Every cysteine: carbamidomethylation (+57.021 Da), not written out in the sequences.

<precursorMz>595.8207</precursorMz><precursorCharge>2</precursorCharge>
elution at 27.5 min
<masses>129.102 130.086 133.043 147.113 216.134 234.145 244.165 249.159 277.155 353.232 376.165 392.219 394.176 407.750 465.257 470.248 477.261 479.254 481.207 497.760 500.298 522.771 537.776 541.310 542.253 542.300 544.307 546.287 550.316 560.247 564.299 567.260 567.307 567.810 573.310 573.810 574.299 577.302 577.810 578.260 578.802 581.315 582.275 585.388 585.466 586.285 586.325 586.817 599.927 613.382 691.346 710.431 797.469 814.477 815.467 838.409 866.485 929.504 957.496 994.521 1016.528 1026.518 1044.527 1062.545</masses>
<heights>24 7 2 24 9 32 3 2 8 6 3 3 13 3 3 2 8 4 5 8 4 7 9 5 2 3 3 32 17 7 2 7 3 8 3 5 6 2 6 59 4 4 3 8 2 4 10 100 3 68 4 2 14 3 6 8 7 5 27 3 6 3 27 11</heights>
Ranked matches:
1) VPRFLPSCSK 0.99
Mods: only the fixed ones
Monoisotopic mass: 1189.6278 Da
Matched intensity: 77%
Bonds covered: 9 of 9
Peak assignments: 147.113 (y1), 234.145 (y2), 394.176 (y3), 481.207 (y4), 578.260 (y5), 691.346 (y6), 838.409 (y7), 994.521 (y8), 497.760 (y8++), 546.287 (y9++), 353.232 (b3), 500.298 (b4), 613.382 (b5), 710.431 (b6), 797.469 (b7), 957.496 (b8), 479.254 (b8++), 1044.527 (b9), 522.771 (b9++), 129.102 (y1-H2O), 130.086 (y1-NH3), 216.134 (y2-H2O), 376.165 (y3-H2O), 560.247 (y5-H2O), 537.776 (y9-NH3++), 470.248 (b8-H2O++), 1026.518 (b9-H2O), 585.388 (a5), 929.504 (a8), 1016.528 (a9), 586.817 (parent-H2O++), 133.043 (immonium C(cam))

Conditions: Recorded for this sample: run type: standard. MS2 fragmentation method: HCD. The peptides are synthetic standards.